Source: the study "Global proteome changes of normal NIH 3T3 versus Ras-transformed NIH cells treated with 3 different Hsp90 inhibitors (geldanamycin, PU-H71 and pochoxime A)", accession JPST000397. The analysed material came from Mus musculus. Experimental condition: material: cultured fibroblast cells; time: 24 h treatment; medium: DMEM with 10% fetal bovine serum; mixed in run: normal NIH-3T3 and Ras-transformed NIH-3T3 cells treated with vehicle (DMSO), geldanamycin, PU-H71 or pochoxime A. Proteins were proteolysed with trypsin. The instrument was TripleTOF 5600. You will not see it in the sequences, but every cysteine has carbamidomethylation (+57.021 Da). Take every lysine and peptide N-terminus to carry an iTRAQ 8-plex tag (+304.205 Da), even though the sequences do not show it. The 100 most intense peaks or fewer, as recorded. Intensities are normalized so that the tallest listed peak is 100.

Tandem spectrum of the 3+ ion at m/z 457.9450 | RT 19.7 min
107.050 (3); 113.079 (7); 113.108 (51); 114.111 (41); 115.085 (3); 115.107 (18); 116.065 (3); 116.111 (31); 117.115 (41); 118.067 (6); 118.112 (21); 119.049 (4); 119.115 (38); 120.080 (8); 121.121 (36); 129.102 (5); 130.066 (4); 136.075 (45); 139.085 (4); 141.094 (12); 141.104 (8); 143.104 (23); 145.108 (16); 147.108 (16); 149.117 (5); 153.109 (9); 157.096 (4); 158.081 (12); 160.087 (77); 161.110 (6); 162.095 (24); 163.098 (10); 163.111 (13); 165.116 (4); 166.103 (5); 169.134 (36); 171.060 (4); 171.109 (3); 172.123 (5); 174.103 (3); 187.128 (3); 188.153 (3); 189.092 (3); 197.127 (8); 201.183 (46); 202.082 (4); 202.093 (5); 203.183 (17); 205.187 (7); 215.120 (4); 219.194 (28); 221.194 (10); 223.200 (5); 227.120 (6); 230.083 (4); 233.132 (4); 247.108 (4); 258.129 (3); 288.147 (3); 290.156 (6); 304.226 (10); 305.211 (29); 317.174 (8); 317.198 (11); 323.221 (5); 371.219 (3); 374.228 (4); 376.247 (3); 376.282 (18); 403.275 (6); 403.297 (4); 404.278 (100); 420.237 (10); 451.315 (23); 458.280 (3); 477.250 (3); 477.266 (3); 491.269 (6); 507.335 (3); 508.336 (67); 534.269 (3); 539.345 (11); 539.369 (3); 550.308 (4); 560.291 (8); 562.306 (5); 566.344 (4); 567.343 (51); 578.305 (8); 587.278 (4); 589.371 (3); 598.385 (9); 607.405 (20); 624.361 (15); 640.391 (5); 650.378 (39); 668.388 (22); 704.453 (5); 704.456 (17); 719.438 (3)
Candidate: VYTPVGK, probability 90%
PTMs: only the fixed ones
Calculated mass: 1370.8383 Da
Backbone bonds with an ion: 6 of 6
Taxon: Mus musculus
Neutral mass: 1370.813 Da
Explained peaks: 451.315 y1 | 508.336 y2 | 607.405 y3 | 704.456 y4 | 404.278 b1 | 567.343 b2 | 668.388 b3 | 650.378 b3-H2O | 376.282 a1 | 539.345 a2 | 640.391 a3 | 136.075 Imm-Y | 305.211 tag ion | 113.108 tag reporter | 114.111 tag reporter | 115.107 tag reporter | 116.111 tag reporter | 117.115 tag reporter | 118.112 tag reporter | 119.115 tag reporter | 121.121 tag reporter